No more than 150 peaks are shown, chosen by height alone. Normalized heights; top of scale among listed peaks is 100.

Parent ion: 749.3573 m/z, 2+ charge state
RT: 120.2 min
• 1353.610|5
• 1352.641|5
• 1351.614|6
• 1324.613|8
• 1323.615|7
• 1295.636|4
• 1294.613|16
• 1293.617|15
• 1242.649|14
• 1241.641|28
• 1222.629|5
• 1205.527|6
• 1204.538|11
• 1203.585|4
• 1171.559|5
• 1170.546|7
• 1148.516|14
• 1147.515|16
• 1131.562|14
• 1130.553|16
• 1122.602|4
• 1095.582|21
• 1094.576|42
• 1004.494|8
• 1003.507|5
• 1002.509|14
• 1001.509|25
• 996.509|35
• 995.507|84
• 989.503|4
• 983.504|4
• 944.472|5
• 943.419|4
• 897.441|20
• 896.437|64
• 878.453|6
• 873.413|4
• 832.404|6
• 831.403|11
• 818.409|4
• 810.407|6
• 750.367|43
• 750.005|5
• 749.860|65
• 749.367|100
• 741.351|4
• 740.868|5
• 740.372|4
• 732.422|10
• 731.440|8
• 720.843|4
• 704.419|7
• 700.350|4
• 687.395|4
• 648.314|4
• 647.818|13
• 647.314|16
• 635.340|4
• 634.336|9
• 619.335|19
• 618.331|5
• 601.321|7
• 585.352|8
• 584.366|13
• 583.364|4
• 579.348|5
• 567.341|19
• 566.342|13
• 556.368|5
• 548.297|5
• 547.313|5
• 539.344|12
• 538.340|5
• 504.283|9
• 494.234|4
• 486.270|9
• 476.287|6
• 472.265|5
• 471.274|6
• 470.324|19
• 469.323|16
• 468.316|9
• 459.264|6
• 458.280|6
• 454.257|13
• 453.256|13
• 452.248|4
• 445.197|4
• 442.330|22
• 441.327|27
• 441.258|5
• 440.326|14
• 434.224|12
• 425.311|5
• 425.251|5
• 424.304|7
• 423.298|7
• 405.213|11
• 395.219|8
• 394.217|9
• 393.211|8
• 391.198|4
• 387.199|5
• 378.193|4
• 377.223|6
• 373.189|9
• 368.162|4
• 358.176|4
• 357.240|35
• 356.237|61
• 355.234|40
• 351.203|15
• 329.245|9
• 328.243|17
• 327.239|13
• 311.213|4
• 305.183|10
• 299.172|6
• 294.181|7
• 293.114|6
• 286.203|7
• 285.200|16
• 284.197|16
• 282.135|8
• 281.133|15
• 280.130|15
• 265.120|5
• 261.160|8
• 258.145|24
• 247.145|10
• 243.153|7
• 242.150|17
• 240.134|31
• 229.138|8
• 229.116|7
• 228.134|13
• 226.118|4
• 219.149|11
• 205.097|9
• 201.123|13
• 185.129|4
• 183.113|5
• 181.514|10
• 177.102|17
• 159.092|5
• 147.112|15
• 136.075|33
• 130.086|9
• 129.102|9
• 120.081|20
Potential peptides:
1) GFYEGIMLVDGFK + a sodium ion in place of a proton (+21.982 Da) (site open)	highly likely
Protein match: Leucine--tRNA ligase, cytoplasmic (LARS1, Q9P2J5); Position in protein: 471-483; Observed mass: 1496.700 Da
Explained peaks: 136.075 = imm(Y); 1001.509 = y9; 120.081 = imm(F); 177.102 = a2; 1130.553 = y10; 1147.515 = b10; 1294.613 = y11 iso1; 647.314 = y11++; 351.203 = y3; 1293.617 = y11; 147.112 = y1; 1131.562 = y10 iso1; 1148.516 = b10 iso1; 1002.509 = y9 iso1; 647.818 = y11++ iso1; 831.403 = y7; 1204.538 = b11; 129.102 = y1-H2O; 205.097 = b2; 130.086 = y1-NH3; 1324.613 = a12 iso1; 294.181 = y2; 1323.615 = a12; 1351.614 = b12; 832.404 = y7 iso1; 1003.507 = y9 iso2; 720.843 = y12++; 648.314 = y11++ iso2; 983.504 = y9-H2O; 368.162 = b3

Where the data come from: Material from Homo sapiens was analysed. The sample: strain: HEK293T; material: cells; genotype: overexpression of FLAG-tagged LARS; extract: anti-FLAG affinity purification, in-gel digest of LARS band. Enzyme: trypsin. Which instrument? Orbitrap Eclipse.